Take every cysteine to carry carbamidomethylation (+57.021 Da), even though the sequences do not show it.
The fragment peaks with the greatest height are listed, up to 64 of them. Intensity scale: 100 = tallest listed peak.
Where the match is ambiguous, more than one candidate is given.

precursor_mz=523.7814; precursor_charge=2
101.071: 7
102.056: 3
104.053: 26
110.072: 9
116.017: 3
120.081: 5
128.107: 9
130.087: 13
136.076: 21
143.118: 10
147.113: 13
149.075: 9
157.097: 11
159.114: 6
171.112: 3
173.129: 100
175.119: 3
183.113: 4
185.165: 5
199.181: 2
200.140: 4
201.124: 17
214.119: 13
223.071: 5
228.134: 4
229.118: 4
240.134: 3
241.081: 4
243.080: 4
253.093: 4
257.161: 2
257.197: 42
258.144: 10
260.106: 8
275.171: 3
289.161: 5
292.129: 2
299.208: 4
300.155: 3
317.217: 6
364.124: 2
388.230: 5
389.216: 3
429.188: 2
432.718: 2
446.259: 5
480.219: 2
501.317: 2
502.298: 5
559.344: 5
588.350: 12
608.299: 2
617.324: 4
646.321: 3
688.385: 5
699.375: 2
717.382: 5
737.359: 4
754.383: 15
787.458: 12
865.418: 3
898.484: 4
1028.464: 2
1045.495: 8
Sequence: MQVEIEGIK
Est. probability: 99%
Explained intensity: 22%
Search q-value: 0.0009
Order taken from the database: M1-Q2, G7-I8
Labelled peaks: 101.071 -> imm. Q | 102.056 -> imm. E | 104.053 -> imm. M | 130.087 -> y1-NH3 | 147.113 -> y1 | 243.080 -> b2-NH3 | 260.106 -> b2 | 299.208 -> y3-H2O | 317.217 -> y3 | 446.259 -> y4 | 559.344 -> y5 | 688.385 -> y6 | 787.458 -> y7 | 898.484 -> y8-NH3
Another precursor seems to contribute: SIGVGLYQHDLNQK [z=3] - 201.124 -> b2 | 258.144 -> b3 | 275.171 -> y2 | 389.216 -> y3 | 502.298 -> y4 | 617.324 -> y5 | 754.383 -> y6

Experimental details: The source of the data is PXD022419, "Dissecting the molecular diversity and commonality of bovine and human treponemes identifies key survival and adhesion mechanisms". Conditions of this sample: organism: Treponema pedis; material: cell pellet. Protein digestion was performed with trypsin. Acquisition instrument: Q Exactive.